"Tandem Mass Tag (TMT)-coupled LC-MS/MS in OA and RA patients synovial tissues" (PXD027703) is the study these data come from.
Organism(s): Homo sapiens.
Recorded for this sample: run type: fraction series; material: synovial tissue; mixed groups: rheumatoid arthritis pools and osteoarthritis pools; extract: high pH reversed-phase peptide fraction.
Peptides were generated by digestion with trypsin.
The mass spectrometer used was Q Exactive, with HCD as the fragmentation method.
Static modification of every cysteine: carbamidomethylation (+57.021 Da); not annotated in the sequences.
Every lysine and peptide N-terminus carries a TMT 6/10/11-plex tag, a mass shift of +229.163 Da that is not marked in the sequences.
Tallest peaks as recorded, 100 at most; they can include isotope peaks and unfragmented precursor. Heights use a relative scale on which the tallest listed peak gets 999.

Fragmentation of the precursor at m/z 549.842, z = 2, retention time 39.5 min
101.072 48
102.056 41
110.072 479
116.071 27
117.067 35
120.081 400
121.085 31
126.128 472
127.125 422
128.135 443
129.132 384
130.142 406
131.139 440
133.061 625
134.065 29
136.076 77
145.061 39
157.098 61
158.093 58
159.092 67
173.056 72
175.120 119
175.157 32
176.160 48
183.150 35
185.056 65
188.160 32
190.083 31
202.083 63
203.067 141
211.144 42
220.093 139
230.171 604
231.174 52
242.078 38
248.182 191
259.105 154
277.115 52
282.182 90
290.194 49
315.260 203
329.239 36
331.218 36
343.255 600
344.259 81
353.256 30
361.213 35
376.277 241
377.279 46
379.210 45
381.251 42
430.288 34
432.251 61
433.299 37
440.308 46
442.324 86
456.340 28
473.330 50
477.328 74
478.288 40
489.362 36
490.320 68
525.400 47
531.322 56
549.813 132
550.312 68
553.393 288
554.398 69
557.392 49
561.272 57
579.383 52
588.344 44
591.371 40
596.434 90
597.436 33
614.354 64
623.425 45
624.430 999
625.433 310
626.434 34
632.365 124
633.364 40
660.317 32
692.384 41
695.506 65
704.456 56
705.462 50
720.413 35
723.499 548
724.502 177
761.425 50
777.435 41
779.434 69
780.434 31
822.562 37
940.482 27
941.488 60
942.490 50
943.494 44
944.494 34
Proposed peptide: LPLAVVGSN
Certainty: near certain
Other contenders: none
Molecular formula: C47[13C]4H88N11[15N]O14
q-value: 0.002
Species: Homo sapiens
Measured neutral mass: 1097.669 Da
Termini: one end was not made by the enzyme
Order not fixed by the main ion series: none
Marked peaks: int(GS-CO) (117.067) | tag reporter (126.128) | tag reporter (127.125) | tag reporter (128.135) | tag reporter (129.132) | tag reporter (130.142) | tag reporter (131.139) | y1 (133.061) | y1 iso1 (134.065) | int(GS) (145.061) | int(VG) (157.098) | int(PL-CO) (183.150) | y2-H2O (202.083) | y2-NH3 (203.067) | int(PL) (211.144) | y2 (220.093) | intact tag (230.171) | intact tag iso1 (231.174) | y3-H2O (259.105) | y3 (277.115) | int(PLA) (282.182) | a1 (315.260) | b1 (343.255) | b1 iso1 (344.259) | int(PLAV) (381.251) | b2 (440.308) | a3 (525.400) | b3 (553.393) | b3 iso1 (554.398) | a4 (596.434) | a4 iso1 (597.436) | b4 (624.430) | b4 iso1 (625.433) | b4 iso2 (626.434) | a5 (695.506) | b5 (723.499) | b5 iso1 (724.502) | b6 (822.562)